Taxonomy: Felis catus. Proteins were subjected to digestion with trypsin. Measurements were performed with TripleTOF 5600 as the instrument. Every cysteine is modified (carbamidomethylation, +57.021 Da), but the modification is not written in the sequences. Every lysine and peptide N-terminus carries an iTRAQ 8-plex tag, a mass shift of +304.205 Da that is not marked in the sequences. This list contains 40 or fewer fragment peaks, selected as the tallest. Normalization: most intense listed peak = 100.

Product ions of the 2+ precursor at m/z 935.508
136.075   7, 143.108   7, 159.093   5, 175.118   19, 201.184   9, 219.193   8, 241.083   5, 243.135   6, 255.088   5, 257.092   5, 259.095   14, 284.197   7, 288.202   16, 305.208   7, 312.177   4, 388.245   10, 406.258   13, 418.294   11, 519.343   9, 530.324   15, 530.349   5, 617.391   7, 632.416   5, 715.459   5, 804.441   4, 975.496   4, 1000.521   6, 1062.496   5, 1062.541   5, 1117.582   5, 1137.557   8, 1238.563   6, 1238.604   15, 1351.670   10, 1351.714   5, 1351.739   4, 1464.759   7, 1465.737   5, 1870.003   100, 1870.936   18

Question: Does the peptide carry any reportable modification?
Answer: No, none.

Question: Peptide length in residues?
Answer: 13 residues.

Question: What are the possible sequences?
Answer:
#1 TILTYAEEDLELR: 99%

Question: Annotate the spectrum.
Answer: y1+ (175.118), y2+ (288.202), y4+ (530.324), y9+ (1137.557), y10+ (1238.604), y11+ (1351.670), y12+ (1464.759), b1+ (406.258), b2+ (519.343), b4-H2O+ (715.459), prec+ (1870.003), imm. Y (136.075)

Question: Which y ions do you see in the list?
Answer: y1, y2, y4, y9, y10, y11 and y12.

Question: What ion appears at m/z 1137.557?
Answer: m/z 1137.557 is assigned as y9+, that is, the last 9 residues (YAEEDLELR), charge 1+.

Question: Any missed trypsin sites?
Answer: None were missed.

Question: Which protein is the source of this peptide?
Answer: Dedicator of cytokinesis 7 (DOCK7, A0ABI8A302), residues 1787 to 1799.